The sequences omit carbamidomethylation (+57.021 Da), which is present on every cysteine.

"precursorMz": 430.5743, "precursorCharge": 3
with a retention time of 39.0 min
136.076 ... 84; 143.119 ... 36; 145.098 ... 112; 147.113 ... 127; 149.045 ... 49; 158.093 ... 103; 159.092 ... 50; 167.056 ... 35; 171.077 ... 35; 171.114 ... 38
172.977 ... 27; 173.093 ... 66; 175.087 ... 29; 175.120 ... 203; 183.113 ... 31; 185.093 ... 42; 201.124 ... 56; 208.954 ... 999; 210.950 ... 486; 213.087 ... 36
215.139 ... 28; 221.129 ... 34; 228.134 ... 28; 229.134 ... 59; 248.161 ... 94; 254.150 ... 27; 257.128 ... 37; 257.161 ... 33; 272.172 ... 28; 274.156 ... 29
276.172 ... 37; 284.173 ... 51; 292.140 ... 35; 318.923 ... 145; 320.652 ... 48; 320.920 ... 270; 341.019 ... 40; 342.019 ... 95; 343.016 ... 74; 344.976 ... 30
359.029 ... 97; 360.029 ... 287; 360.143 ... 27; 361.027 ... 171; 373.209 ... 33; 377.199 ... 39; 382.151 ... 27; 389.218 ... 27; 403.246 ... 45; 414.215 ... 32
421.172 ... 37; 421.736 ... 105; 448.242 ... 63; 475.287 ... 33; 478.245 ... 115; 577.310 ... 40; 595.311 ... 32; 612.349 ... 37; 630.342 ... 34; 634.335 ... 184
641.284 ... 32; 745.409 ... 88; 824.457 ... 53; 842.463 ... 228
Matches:
- ATFKPPTVAETK, 99%
PTMs: none
Precursor mass error: -1.3 ppm
Share of listed intensity explained: 19%
Cleavages seen: 7 of 11
Source protein: Uncharacterized protein (CHLRE_13g562850v5, A8HR79)
Protein positions: 38-49
Measured neutral mass: 1288.701 Da
Cleavage: one end was not made by the enzyme
Peak assignments: 147.113: y1, 248.161: y2, 377.199: y3, 448.242: y4, 274.156: y5^2, 745.409: y7, 373.209: y7^2, 173.093: b2, 842.463: b8, 421.736: b8^2, 630.342: y6-18, 824.457: b8-18, 145.098: a2

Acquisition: The sample was sourced from Chlamydomonas reinhardtii. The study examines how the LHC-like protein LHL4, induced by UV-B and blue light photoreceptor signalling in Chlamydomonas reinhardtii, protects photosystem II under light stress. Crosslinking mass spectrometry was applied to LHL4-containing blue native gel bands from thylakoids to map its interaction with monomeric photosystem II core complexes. The protease used was trypsin. What were the spectra measured on? Orbitrap Exploris 480.